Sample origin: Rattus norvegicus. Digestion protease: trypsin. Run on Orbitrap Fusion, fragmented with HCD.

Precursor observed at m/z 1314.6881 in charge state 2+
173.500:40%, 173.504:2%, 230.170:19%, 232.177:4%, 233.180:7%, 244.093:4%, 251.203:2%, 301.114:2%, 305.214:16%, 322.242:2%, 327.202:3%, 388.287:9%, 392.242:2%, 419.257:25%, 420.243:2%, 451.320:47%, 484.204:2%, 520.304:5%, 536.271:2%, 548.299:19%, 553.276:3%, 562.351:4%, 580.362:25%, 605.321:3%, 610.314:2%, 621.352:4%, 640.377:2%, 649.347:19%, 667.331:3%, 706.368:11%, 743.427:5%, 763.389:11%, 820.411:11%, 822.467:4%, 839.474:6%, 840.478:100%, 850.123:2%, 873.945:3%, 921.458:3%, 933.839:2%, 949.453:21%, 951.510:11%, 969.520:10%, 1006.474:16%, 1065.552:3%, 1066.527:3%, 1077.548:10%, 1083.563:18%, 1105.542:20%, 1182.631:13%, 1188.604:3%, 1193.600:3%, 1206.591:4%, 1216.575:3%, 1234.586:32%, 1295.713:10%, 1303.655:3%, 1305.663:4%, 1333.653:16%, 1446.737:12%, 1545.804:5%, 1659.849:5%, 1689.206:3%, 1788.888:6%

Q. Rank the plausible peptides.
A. [TMTpro]-NETGGGEGVEVLVNEPYEK[TMTpro]
Match confidence: 0.99

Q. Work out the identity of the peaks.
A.
m/z 840.48: y_4
m/z 451.32: y_1
m/z 1234.59: b_10
m/z 580.36: y_2
m/z 419.26: b_1
m/z 949.45: b_7
m/z 1105.54: b_9
m/z 548.30: b_2
m/z 649.35: b_3
m/z 1083.56: y_6
m/z 305.21: cleaved tag
m/z 1333.65: b_11
m/z 1006.47: b_8
m/z 1182.63: y_7
m/z 1446.74: b_12
m/z 763.39: b_5
m/z 706.37: b_4
m/z 951.51: y_5-H2O
m/z 820.41: b_6
m/z 969.52: y_5
m/z 1077.55: a_9
m/z 1295.71: y_8
m/z 1788.89: b_15
m/z 1545.80: b_13
m/z 743.43: y_3
m/z 520.30: a_2
m/z 1659.85: b_14
m/z 822.47: y_4-H2O
m/z 562.35: y_2-H2O
m/z 1305.66: a_11
m/z 1206.59: a_10
m/z 244.09: int NE
m/z 621.35: a_3
m/z 1216.58: b_10-H2O
m/z 921.46: a_7
m/z 1066.53: y_6-NH3
m/z 327.20: int LVN
m/z 1065.55: y_6-H2O
m/z 301.11: int GGGE

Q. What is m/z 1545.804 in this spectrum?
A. Identity of m/z 1545.804: b_13 - the first 13 residues (NETGGGEGVEVLV), charge 1+.

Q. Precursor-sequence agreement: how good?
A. The calculated value is m/z 1314.6861, and the resulting error is +1.6 ppm.

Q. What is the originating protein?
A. Phosphatidylinositol transfer protein alpha isoform (Pitpna, P16446), residues 32 to 50.

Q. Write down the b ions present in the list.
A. b1, b2, b3, b4, b5, b6, b7, b8, b9, b10, b11, b12, b13, b14 and b15.